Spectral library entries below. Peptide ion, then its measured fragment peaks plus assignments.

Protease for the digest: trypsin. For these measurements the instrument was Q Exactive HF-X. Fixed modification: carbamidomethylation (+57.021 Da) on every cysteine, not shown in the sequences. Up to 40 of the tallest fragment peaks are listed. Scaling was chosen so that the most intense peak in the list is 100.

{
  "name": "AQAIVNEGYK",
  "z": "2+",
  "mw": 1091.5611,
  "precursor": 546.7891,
  "peaks": [[110.071, 12], [112.086, 10], [115.086, 12], [120.081, 12], [129.102, 74, "y1-H2O"], [130.086, 16, "y1-NH3"], [131.081, 15], [136.075, 29, "immonium Y"], [147.112, 27, "y1"], [157.133, 15, "internal AI-CO"], [158.092, 18], [159.076, 29], [166.049, 20], [175.118, 51], [183.076, 52, "b2-NH3"], [185.128, 10, "internal AI"], [200.102, 100, "b2"], [201.123, 9], [204.135, 11], [210.437, 18], [213.159, 16, "internal IV"], [230.114, 12], [240.134, 11], [255.144, 22], [271.139, 30, "b3"], [315.210, 13], [316.160, 27], [317.163, 27], [332.161, 11], [367.197, 22, "y3"], [496.241, 13, "y4"], [528.333, 10], [529.322, 23], [610.281, 27, "y5"], [709.351, 40, "y6"], [747.443, 18], [748.381, 17], [822.430, 29, "y7"], [893.470, 66, "y8"], [1004.503, 14, "y9-NH3"]]
}
Reliability: firm

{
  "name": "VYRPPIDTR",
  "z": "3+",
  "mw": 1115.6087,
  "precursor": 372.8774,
  "peaks": [[120.081, 10], [129.102, 11], [130.086, 6], [136.075, 19, "immonium Y"], [147.112, 8], [158.092, 6, "y1-NH3"], [175.118, 25, "y1"], [182.128, 6], [183.112, 12], [215.138, 8], [235.143, 6, "a2"], [244.651, 7], [269.977, 6], [276.165, 100, "y2"], [285.009, 44], [287.007, 25], [288.201, 8], [303.020, 7], [303.144, 21], [304.018, 6], [312.035, 7], [313.033, 6], [320.171, 12], [321.648, 8], [343.660, 6], [349.694, 6, "y6 2+"], [355.069, 94], [357.066, 34], [363.217, 10], [391.193, 8, "y3"], [419.238, 6, "b3"], [423.222, 6, "internal PPID"], [427.745, 7, "y7 2+"], [504.278, 9, "y4"], [509.276, 22, "y8 2+"], [516.313, 13], [579.323, 7], [633.319, 9], [698.381, 15, "y6"], [742.386, 31]]
}
Reliability: firm